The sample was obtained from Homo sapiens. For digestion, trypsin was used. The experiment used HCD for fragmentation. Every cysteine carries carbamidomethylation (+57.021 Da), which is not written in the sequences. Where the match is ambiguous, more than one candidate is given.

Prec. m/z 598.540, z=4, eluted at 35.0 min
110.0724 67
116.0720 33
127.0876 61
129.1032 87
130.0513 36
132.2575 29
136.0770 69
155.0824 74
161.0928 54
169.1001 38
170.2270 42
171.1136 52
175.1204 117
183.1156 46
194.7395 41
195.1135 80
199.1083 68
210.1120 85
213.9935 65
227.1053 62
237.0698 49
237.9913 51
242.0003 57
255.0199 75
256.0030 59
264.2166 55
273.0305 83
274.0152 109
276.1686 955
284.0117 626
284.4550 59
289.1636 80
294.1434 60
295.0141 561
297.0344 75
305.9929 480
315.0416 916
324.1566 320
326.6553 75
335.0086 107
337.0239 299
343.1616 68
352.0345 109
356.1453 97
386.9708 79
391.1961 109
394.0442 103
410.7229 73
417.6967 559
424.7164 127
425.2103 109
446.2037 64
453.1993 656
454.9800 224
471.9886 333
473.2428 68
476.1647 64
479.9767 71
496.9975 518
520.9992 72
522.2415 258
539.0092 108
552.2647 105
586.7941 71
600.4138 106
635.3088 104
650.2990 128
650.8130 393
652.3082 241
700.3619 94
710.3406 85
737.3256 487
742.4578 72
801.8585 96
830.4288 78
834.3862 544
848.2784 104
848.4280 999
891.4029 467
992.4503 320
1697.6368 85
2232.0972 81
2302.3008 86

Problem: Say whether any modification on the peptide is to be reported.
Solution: No, there is none to report.

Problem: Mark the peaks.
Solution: 175.1204: y1; 276.1686: y2; 391.1961: y3; 522.2415: y4; 650.2990: y5; 737.3256: y6; 834.3862: y7; 417.6967: y7++; 891.4029: y8; 446.2037: y8++; 992.4503: y9; 199.1083: b2; 652.3082: b6; 326.6553: b6++; 848.4280: b8; 424.7164: b8++; 473.2428: b9++; 650.8130: b12++; 830.4288: b8-H2O; 171.1136: a2; 127.0876: int. GP-CO; 155.0824: int. GP; 195.1135: int. PP; 227.1053: int. PE; 324.1566: int. PPE; 343.1616: int. TGPS; 356.1453: int. PEE; 453.1993: int. PPEE; 552.2647: int. PPEEV; 110.0724: imm(H)

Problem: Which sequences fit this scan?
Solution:
1) TPTQHSPVPPEEVTGPSQMDTR - almost certain

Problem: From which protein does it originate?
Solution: Transcription factor ETV7 (ETV7, Q9Y603), residues 134 to 155.

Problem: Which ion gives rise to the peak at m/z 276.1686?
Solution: Ion: y2. m/z: 276.1686. Corresponds to the last 2 residues (TR), charge 1+.

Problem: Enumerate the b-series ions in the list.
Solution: b2, b6, b8, b9 and b12.